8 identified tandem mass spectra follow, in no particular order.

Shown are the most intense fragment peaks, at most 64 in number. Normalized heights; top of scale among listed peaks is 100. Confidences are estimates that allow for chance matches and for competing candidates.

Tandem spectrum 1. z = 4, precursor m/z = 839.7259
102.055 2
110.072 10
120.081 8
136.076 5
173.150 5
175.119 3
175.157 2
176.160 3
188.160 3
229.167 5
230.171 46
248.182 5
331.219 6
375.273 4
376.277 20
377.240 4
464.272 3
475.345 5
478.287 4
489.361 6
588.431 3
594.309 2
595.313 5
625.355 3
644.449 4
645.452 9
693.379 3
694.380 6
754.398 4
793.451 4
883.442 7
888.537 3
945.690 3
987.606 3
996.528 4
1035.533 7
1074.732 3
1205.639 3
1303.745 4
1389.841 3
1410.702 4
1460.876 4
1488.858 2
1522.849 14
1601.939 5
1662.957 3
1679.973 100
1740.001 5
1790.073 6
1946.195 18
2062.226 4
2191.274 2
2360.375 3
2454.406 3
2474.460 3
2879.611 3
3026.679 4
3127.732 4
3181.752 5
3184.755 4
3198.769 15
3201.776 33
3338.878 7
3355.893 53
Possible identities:
#1 (+229.16)-TFFEELAVEDK(+229.16)QAGEEEK(+229.16)VLK(+229.16)	99%
Chemical formula: C141[13C]16H251N29[15N]4O46
Calculated mass: 3354.8734 Da
Mass error: +0.3 ppm
Share of listed intensity explained: 38%
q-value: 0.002
Organism: Homo sapiens
Residues the ladder does not order: A7-D10, K11-Q12, G14-E16
Assigned peaks:
102.055 2 E immonium
110.072 10 unknown
120.081 8 F immonium
136.076 5 unknown
173.150 5 unknown
175.119 3 unknown
175.157 2 unknown
176.160 3 unknown
188.160 3 unknown
229.167 5 unknown
230.171 46 cleaved tag
248.182 5 unknown
331.219 6 b(1)
375.273 4 unknown
376.277 20 y(1)
377.240 4 unknown
464.272 3 unknown
475.345 5 unknown
478.287 4 b(2)
489.361 6 y(2)
588.431 3 y(3)
594.309 2 unknown
595.313 5 unknown
625.355 3 b(3)
644.449 4 unknown
645.452 9 unknown
693.379 3 unknown
694.380 6 unknown
754.398 4 b(4)
793.451 4 unknown
883.442 7 b(5)
888.537 3 unknown
945.690 3 y(4)
987.606 3 unknown
996.528 4 b(6)
1035.533 7 unknown
1074.732 3 y(5)
1205.639 3 unknown
1303.745 4 unknown
1389.841 3 y(8)
1410.702 4 b(10)
1460.876 4 y(9)
1488.858 2 unknown
1522.849 14 unknown
1601.939 5 unknown
1662.957 3 unknown
1679.973 100 unknown
1740.001 5 unknown
1790.073 6 unknown
1946.195 18 y(11)
2062.226 4 unknown
2191.274 2 unknown
2360.375 3 y(15)
2454.406 3 unknown
2474.460 3 unknown
2879.611 3 unknown
3026.679 4 unknown
3127.732 4 unknown
3181.752 5 unknown
3184.755 4 unknown
3198.769 15 unknown
3201.776 33 unknown
3338.878 7 unknown
3355.893 53 prec

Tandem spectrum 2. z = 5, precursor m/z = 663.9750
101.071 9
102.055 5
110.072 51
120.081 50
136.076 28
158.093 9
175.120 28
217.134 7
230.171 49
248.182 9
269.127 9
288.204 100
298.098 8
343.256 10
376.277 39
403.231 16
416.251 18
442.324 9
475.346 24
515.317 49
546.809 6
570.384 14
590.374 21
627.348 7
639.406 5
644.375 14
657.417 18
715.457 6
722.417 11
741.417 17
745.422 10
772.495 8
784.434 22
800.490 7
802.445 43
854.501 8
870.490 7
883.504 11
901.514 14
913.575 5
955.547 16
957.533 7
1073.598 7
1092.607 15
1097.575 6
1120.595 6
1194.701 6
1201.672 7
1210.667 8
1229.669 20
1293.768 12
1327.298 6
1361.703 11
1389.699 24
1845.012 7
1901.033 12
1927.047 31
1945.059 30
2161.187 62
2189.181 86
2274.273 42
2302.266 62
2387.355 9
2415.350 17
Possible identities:
#1 (+229.16)-WVPEITHHC(+57.02)PK(+229.16)TPFLLVGTQIDLR	99%
Chemical formula: C148[13C]8H245N37[15N]2O38S
Calculated mass: 3314.8368 Da
Mass error: +0.6 ppm
Share of listed intensity explained: 77%
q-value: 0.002
Organism: Homo sapiens
Residues the ladder does not order: P3-E4, P10-T12, P13-F14, Q20-I21
Assigned peaks:
101.071 9 Q immonium
102.055 5 E immonium
110.072 51 H immonium
120.081 50 F immonium
136.076 28 unknown
158.093 9 y(1)-NH3
175.120 28 y(1)
217.134 7 unknown
230.171 49 cleaved tag
248.182 9 unknown
269.127 9 unknown
288.204 100 y(2)
298.098 8 internal-HC(+57.02)
343.256 10 unknown
376.277 39 unknown
403.231 16 y(3)
416.251 18 b(1)
442.324 9 unknown
475.346 24 unknown
515.317 49 b(2)
546.809 6 b(7)++
570.384 14 unknown
590.374 21 unknown
627.348 7 y(5)-NH3
639.406 5 unknown
644.375 14 y(5)
657.417 18 unknown
715.457 6 unknown
722.417 11 unknown
741.417 17 b(4)
745.422 10 y(6)
772.495 8 unknown
784.434 22 y(7)-H2O
800.490 7 internal-PK(+229.16)TPF
802.445 43 y(7)
854.501 8 b(5)
870.490 7 unknown
883.504 11 y(8)-H2O
901.514 14 y(8)
913.575 5 internal-PK(+229.16)TPFL
955.547 16 b(6)
957.533 7 unknown
1073.598 7 unknown
1092.607 15 b(7)
1097.575 6 unknown
1120.595 6 unknown
1194.701 6 unknown
1201.672 7 a(8)
1210.667 8 unknown
1229.669 20 b(8)
1293.768 12 unknown
1327.298 6 unknown
1361.703 11 a(9)
1389.699 24 b(9)
1845.012 7 unknown
1901.033 12 unknown
1927.047 31 b(12)-H2O
1945.059 30 b(12)
2161.187 62 a(14)
2189.181 86 b(14)
2274.273 42 a(15)
2302.266 62 b(15)
2387.355 9 a(16)
2415.350 17 b(16)

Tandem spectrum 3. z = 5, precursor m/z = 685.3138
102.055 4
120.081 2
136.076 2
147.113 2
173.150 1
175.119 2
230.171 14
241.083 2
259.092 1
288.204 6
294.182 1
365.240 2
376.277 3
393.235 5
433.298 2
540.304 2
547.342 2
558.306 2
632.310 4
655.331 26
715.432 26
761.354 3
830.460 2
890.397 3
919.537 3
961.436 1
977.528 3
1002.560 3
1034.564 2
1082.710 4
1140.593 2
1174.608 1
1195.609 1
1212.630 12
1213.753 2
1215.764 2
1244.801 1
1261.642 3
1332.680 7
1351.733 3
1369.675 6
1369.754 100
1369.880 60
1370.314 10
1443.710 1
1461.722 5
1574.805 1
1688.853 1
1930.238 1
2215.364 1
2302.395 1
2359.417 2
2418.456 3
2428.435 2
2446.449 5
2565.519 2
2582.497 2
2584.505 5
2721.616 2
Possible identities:
#1 (+229.16)-TEGDEEAEEEQEENLEASGDYK(+229.16)YSGR	90%
Chemical formula: C136[13C]8H218N34[15N]2O60
Calculated mass: 3421.5323 Da
Mass error: +0.1 ppm
Share of listed intensity explained: 15%
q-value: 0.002
Organism: Homo sapiens
Residues the ladder does not order: T1-D4, E8-E13, G19-D20, Y21-G25
Assigned peaks:
102.055 4 E immonium
120.081 2 unknown
136.076 2 Y immonium
147.113 2 unknown
173.150 1 unknown
175.119 2 y(1)
230.171 14 cleaved tag
241.083 2 unknown
259.092 1 unknown
288.204 6 unknown
294.182 1 unknown
365.240 2 unknown
376.277 3 unknown
393.235 5 unknown
433.298 2 unknown
540.304 2 unknown
547.342 2 unknown
558.306 2 unknown
632.310 4 b(4)
655.331 26 unknown
715.432 26 unknown
761.354 3 b(5)
830.460 2 unknown
890.397 3 b(6)
919.537 3 unknown
961.436 1 b(7)
977.528 3 unknown
1002.560 3 y(6)
1034.564 2 unknown
1082.710 4 unknown
1140.593 2 unknown
1174.608 1 y(8)
1195.609 1 unknown
1212.630 12 unknown
1213.753 2 unknown
1215.764 2 unknown
1244.801 1 unknown
1261.642 3 y(9)
1332.680 7 y(10)
1351.733 3 unknown
1369.675 6 unknown
1369.754 100 unknown
1369.880 60 unknown
1370.314 10 unknown
1443.710 1 y(11)-H2O
1461.722 5 y(11)
1574.805 1 y(12)
1688.853 1 y(13)
1930.238 1 unknown
2215.364 1 unknown
2302.395 1 unknown
2359.417 2 unknown
2418.456 3 unknown
2428.435 2 unknown
2446.449 5 unknown
2565.519 2 unknown
2582.497 2 unknown
2584.505 5 unknown
2721.616 2 unknown

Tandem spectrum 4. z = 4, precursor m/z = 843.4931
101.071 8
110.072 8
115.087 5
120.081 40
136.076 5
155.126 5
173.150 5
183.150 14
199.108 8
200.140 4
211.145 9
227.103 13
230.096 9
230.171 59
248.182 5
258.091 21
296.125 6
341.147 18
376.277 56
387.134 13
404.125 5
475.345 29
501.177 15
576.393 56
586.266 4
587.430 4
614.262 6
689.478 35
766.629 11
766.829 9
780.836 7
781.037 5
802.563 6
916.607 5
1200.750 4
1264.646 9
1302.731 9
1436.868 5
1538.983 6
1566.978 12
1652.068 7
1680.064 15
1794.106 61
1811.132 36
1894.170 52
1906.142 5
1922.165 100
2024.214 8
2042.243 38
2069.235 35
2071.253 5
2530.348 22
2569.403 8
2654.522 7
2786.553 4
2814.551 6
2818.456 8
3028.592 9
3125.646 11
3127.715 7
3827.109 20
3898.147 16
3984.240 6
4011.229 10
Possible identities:
#1 (+229.16)-K(+229.16)LSQERPGVLLNQFPC(+57.02)ENLLTVK(+229.16)	99%
Chemical formula: C143[13C]12H259N36[15N]3O41S
Calculated mass: 3369.9415 Da
Mass error: +0.5 ppm
Share of listed intensity explained: 65%
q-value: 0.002
Organism: Homo sapiens
Residues the ladder does not order: L2-R6, P7-L10, P15-E17
Assigned peaks:
101.071 8 Q immonium
110.072 8 unknown
115.087 5 unknown
120.081 40 F immonium
136.076 5 unknown
155.126 5 unknown
173.150 5 unknown
183.150 14 unknown
199.108 8 unknown
200.140 4 unknown
211.145 9 unknown
227.103 13 unknown
230.096 9 internal-PC(+57.02)-CO
230.171 59 cleaved tag
248.182 5 unknown
258.091 21 internal-PC(+57.02)
296.125 6 unknown
341.147 18 unknown
376.277 56 y(1)
387.134 13 internal-PC(+57.02)E
404.125 5 internal-C(+57.02)EN
475.345 29 y(2)
501.177 15 internal-PC(+57.02)EN
576.393 56 y(3)
586.266 4 unknown
587.430 4 b(1)
614.262 6 internal-PC(+57.02)ENL
689.478 35 y(4)
766.629 11 unknown
766.829 9 unknown
780.836 7 unknown
781.037 5 unknown
802.563 6 y(5)
916.607 5 y(6)
1200.750 4 b(6)
1264.646 9 unknown
1302.731 9 y(9)
1436.868 5 b(9)-NH3
1538.983 6 a(10)
1566.978 12 b(10)
1652.068 7 a(11)
1680.064 15 b(11)
1794.106 61 b(12)
1811.132 36 unknown
1894.170 52 a(13)
1906.142 5 unknown
1922.165 100 b(13)
2024.214 8 unknown
2042.243 38 unknown
2069.235 35 b(14)
2071.253 5 unknown
2530.348 22 unknown
2569.403 8 b(18)
2654.522 7 unknown
2786.553 4 unknown
2814.551 6 unknown
2818.456 8 unknown
3028.592 9 unknown
3125.646 11 unknown
3127.715 7 unknown
3827.109 20 unknown
3898.147 16 unknown
3984.240 6 unknown
4011.229 10 unknown

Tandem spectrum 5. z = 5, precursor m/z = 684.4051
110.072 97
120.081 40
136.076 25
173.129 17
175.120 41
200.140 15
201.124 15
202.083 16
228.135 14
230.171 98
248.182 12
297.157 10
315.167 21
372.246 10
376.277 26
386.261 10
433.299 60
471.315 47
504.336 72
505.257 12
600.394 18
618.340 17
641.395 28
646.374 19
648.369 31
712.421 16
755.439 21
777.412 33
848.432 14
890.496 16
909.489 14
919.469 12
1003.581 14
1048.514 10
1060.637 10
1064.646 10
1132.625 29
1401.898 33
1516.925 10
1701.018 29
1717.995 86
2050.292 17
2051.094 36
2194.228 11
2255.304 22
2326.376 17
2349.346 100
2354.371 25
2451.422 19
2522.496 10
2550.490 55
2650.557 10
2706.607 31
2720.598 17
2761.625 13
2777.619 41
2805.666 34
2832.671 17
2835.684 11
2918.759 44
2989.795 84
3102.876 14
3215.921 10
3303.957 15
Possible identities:
#1 (+229.16)-ANTFVAELK(+229.16)GLDPARVNVPVIGGHAGK(+229.16)	90%
Chemical formula: C146[13C]12H260N39[15N]3O41
Calculated mass: 3416.9865 Da
Mass error: +0.8 ppm
Share of listed intensity explained: 45%
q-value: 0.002
Organism: Homo sapiens
Residues the ladder does not order: A1-D12, P13-N17
Assigned peaks:
110.072 97 H immonium
120.081 40 F immonium
136.076 25 unknown
173.129 17 unknown
175.120 41 unknown
200.140 15 unknown
201.124 15 unknown
202.083 16 unknown
228.135 14 internal-IGG
230.171 98 cleaved tag
248.182 12 unknown
297.157 10 unknown
315.167 21 unknown
372.246 10 unknown
376.277 26 y(1)
386.261 10 unknown
433.299 60 y(2)
471.315 47 unknown
504.336 72 y(3)
505.257 12 unknown
600.394 18 internal-ELK(+229.16)
618.340 17 unknown
641.395 28 y(4)
646.374 19 unknown
648.369 31 unknown
712.421 16 unknown
755.439 21 y(6)
777.412 33 unknown
848.432 14 unknown
890.496 16 unknown
909.489 14 unknown
919.469 12 unknown
1003.581 14 unknown
1048.514 10 unknown
1060.637 10 unknown
1064.646 10 y(9)
1132.625 29 unknown
1401.898 33 unknown
1516.925 10 unknown
1701.018 29 y(15)
1717.995 86 b(12)
2050.292 17 unknown
2051.094 36 unknown
2194.228 11 unknown
2255.304 22 b(17)
2326.376 17 y(19)-NH3
2349.346 100 unknown
2354.371 25 b(18)
2451.422 19 b(19)
2522.496 10 a(20)
2550.490 55 b(20)
2650.557 10 unknown
2706.607 31 unknown
2720.598 17 b(22)
2761.625 13 unknown
2777.619 41 b(23)
2805.666 34 unknown
2832.671 17 unknown
2835.684 11 unknown
2918.759 44 unknown
2989.795 84 unknown
3102.876 14 unknown
3215.921 10 unknown
3303.957 15 unknown

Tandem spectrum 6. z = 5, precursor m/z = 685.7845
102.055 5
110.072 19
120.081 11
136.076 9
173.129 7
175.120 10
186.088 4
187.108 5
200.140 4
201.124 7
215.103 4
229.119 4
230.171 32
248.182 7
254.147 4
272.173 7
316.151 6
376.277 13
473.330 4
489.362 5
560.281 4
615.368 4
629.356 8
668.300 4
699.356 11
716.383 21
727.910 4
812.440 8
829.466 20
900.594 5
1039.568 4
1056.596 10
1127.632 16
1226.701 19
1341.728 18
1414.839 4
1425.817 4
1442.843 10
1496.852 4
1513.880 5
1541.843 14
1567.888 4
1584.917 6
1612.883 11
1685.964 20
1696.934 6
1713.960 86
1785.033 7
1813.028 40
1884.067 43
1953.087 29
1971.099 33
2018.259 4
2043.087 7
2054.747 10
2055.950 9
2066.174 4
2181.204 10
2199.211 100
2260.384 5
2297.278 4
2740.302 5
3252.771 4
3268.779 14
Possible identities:
#1 (+229.16)-ALK(+229.16)EQREEAAEVASLDVANIISGSGRPR	99%
Chemical formula: C140[13C]8H252N42[15N]2O48
Calculated mass: 3423.8840 Da
Mass error: +0.6 ppm
Share of listed intensity explained: 82%
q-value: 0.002
Organism: Homo sapiens
Residues the ladder does not order: A1-E4, Q5-E8, N19-I20, G23-R26
Assigned peaks:
102.055 5 E immonium
110.072 19 unknown
120.081 11 unknown
136.076 9 unknown
173.129 7 internal-SL-CO
175.120 10 y(1)
186.088 4 internal-AN
187.108 5 internal-DV-CO
200.140 4 unknown
201.124 7 internal-SL
215.103 4 internal-DV
229.119 4 internal-EV
230.171 32 cleaved tag
248.182 7 unknown
254.147 4 unknown
272.173 7 y(2)
316.151 6 internal-SLD
376.277 13 unknown
473.330 4 unknown
489.362 5 unknown
560.281 4 unknown
615.368 4 internal-K(+229.16)EQ
629.356 8 y(6)
668.300 4 unknown
699.356 11 y(7)-NH3
716.383 21 y(7)
727.910 4 y(14)++
812.440 8 y(8)-NH3
829.466 20 y(8)
900.594 5 b(4)
1039.568 4 y(10)-NH3
1056.596 10 y(10)
1127.632 16 y(11)
1226.701 19 y(12)
1341.728 18 y(13)
1414.839 4 a(8)
1425.817 4 b(8)-NH3
1442.843 10 b(8)
1496.852 4 b(9)-NH3
1513.880 5 b(9)
1541.843 14 y(15)
1567.888 4 b(10)-NH3
1584.917 6 b(10)
1612.883 11 y(16)
1685.964 20 a(11)
1696.934 6 b(11)-NH3
1713.960 86 b(11)
1785.033 7 a(12)
1813.028 40 b(12)
1884.067 43 b(13)
1953.087 29 b(14)-H2O
1971.099 33 b(14)
2018.259 4 unknown
2043.087 7 unknown
2054.747 10 unknown
2055.950 9 unknown
2066.174 4 b(15)-H2O
2181.204 10 b(16)-H2O
2199.211 100 b(16)
2260.384 5 unknown
2297.278 4 unknown
2740.302 5 unknown
3252.771 4 unknown
3268.779 14 unknown

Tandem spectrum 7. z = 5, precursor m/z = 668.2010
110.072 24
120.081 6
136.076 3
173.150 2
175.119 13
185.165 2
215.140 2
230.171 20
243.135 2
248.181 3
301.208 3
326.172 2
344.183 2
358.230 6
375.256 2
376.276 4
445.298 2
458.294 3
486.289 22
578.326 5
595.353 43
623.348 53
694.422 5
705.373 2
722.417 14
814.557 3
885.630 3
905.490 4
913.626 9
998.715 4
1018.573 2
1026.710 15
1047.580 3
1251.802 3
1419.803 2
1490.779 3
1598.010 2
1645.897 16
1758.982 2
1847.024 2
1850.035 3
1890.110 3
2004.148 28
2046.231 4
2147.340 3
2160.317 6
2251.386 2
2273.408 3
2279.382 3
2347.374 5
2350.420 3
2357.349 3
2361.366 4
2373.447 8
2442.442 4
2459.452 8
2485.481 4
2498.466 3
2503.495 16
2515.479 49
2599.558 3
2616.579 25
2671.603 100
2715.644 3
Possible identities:
#1 (+229.16)-QQHVIETLIGK(+229.16)K(+229.16)QQISLATQMVR	90%
Chemical formula: C139[13C]12H261N38[15N]3O40S
Calculated mass: 3335.9684 Da
Mass error: +0.1 ppm
Share of listed intensity explained: 39%
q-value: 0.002
Organism: Homo sapiens
Residues the ladder does not order: I5-E6, T7-I9, G10-Q14, S16-L17, A18-V22
Assigned peaks:
110.072 24 H immonium
120.081 6 unknown
136.076 3 unknown
173.150 2 unknown
175.119 13 y(1)
185.165 2 unknown
215.140 2 unknown
230.171 20 cleaved tag
243.135 2 unknown
248.181 3 unknown
301.208 3 unknown
326.172 2 unknown
344.183 2 y(6)-H2O++
358.230 6 b(1)
375.256 2 unknown
376.276 4 unknown
445.298 2 unknown
458.294 3 a(2)
486.289 22 b(2)
578.326 5 unknown
595.353 43 a(3)
623.348 53 b(3)
694.422 5 a(4)
705.373 2 y(6)
722.417 14 b(4)
814.557 3 unknown
885.630 3 internal-IGK(+229.16)K(+229.16)
905.490 4 y(8)
913.626 9 unknown
998.715 4 unknown
1018.573 2 y(9)
1026.710 15 unknown
1047.580 3 b(7)-H2O
1251.802 3 unknown
1419.803 2 unknown
1490.779 3 unknown
1598.010 2 unknown
1645.897 16 unknown
1758.982 2 unknown
1847.024 2 unknown
1850.035 3 unknown
1890.110 3 unknown
2004.148 28 unknown
2046.231 4 y(14)
2147.340 3 unknown
2160.317 6 unknown
2251.386 2 unknown
2273.408 3 unknown
2279.382 3 unknown
2347.374 5 unknown
2350.420 3 unknown
2357.349 3 unknown
2361.366 4 unknown
2373.447 8 y(17)
2442.442 4 unknown
2459.452 8 unknown
2485.481 4 y(18)-NH3
2498.466 3 unknown
2503.495 16 unknown
2515.479 49 unknown
2599.558 3 unknown
2616.579 25 unknown
2671.603 100 unknown
2715.644 3 unknown

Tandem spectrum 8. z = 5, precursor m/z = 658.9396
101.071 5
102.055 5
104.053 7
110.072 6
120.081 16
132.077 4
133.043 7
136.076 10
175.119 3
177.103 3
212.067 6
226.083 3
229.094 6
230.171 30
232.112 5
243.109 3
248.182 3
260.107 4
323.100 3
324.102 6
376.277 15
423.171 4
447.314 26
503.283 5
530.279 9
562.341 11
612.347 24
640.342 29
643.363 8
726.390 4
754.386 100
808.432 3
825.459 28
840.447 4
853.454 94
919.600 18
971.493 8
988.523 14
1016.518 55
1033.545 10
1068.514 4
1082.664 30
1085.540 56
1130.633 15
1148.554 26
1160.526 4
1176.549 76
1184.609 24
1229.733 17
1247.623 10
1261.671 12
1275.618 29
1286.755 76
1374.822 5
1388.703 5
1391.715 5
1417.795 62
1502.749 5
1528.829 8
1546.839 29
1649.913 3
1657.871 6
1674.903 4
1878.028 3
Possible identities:
#1 (+229.16)-SWHNVYC(+57.02)VINNQEMGFYK(+229.16)DAK(+229.16)	99%
Chemical formula: C140[13C]12H227N34[15N]3O40S2
Calculated mass: 3289.6621 Da
Mass error: -0.1 ppm
Share of listed intensity explained: 82%
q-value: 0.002
Organism: Homo sapiens
Residues the ladder does not order: S1-W2
Assigned peaks:
101.071 5 Q immonium
102.055 5 E immonium
104.053 7 M immonium
110.072 6 H immonium
120.081 16 F immonium
132.077 4 unknown
133.043 7 C(cam) immonium
136.076 10 Y immonium
175.119 3 unknown
177.103 3 unknown
212.067 6 unknown
226.083 3 unknown
229.094 6 internal-NN
230.171 30 cleaved tag
232.112 5 internal-C(+57.02)V-CO
243.109 3 internal-NQ
248.182 3 unknown
260.107 4 internal-C(+57.02)V
323.100 3 unknown
324.102 6 internal-YC(+57.02)
376.277 15 y(1)
423.171 4 internal-VYC(+57.02)
447.314 26 y(2)
503.283 5 b(2)
530.279 9 unknown
562.341 11 y(3)
612.347 24 a(3)
640.342 29 b(3)
643.363 8 unknown
726.390 4 a(4)
754.386 100 b(4)
808.432 3 unknown
825.459 28 a(5)
840.447 4 unknown
853.454 94 b(5)
919.600 18 y(4)
971.493 8 unknown
988.523 14 a(6)
1016.518 55 b(6)
1033.545 10 unknown
1068.514 4 unknown
1082.664 30 y(5)
1085.540 56 unknown
1130.633 15 unknown
1148.554 26 a(7)
1160.526 4 unknown
1176.549 76 b(7)
1184.609 24 unknown
1229.733 17 y(6)
1247.623 10 a(8)
1261.671 12 unknown
1275.618 29 b(8)
1286.755 76 y(7)
1374.822 5 unknown
1388.703 5 b(9)
1391.715 5 unknown
1417.795 62 y(8)
1502.749 5 b(10)
1528.829 8 y(9)-H2O
1546.839 29 y(9)
1649.913 3 unknown
1657.871 6 y(10)-NH3
1674.903 4 y(10)
1878.028 3 unknown

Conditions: Sample species: Homo sapiens. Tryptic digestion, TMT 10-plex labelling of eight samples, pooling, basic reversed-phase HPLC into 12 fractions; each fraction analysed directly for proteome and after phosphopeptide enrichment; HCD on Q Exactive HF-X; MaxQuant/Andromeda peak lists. Digested with trypsin. The spectra were recorded on Q Exactive HF-X. Fragments with a clear isotope pattern were recalculated as singly charged ions.